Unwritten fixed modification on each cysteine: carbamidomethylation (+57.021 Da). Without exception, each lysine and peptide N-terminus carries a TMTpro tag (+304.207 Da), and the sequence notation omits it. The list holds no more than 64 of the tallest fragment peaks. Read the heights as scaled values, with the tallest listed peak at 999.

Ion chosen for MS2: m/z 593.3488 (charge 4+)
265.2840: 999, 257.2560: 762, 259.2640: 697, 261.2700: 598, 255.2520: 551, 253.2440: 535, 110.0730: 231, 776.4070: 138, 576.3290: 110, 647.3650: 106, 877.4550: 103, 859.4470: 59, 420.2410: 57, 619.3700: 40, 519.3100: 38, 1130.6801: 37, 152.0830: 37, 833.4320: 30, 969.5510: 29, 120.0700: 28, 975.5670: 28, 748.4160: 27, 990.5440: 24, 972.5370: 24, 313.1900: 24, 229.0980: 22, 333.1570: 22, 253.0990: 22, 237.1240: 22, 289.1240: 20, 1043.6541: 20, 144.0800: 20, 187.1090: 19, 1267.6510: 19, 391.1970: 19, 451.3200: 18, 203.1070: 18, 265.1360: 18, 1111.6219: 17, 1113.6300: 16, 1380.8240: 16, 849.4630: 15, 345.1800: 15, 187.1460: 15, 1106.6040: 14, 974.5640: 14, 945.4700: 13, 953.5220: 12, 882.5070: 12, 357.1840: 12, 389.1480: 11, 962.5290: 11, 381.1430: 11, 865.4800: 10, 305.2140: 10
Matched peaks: 451.3200 (y1+ +K) | 1043.6541 (y3+ +CK) | 1130.6801 (y4+ +S) | 1380.8240 (y6+ +LH) | 420.2410 (b1+ +D) | 519.3100 (b2+ +V) | 576.3290 (b3+ +G) | 647.3650 (b4+ +A) | 776.4070 (b5+ +E) | 877.4550 (b6+ +T) | 990.5440 (b7+ +L) | 859.4470 (b6-H2O+) | 972.5370 (b7-H2O+) | 619.3700 (a4+) | 748.4160 (a5+) | 849.4630 (a6+) | 110.0730 (imm. H) | 305.2140 (whole tag)
Matches: {"DVGAETLLHSCKK": "near certain"}
Mods: only the fixed ones | Chemical formula: C85[13C]21H179N21[15N]6O30S | Calculated monoisotopic mass: 2369.3559 Da | Explained intensity: 19% | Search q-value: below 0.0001 | Protein: Cytosolic non-specific dipeptidase (Cndp2, G3I692) | Location: 290-302 | Species: Cricetulus griseus | Observed mass: 2369.366 Da | Order taken from the database: L8-H9, C11-K12

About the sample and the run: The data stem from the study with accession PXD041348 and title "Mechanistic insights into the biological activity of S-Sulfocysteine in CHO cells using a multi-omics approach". Biological source: Cricetulus griseus. Proteins were proteolysed with trypsin. Instrument: timsTOF Pro.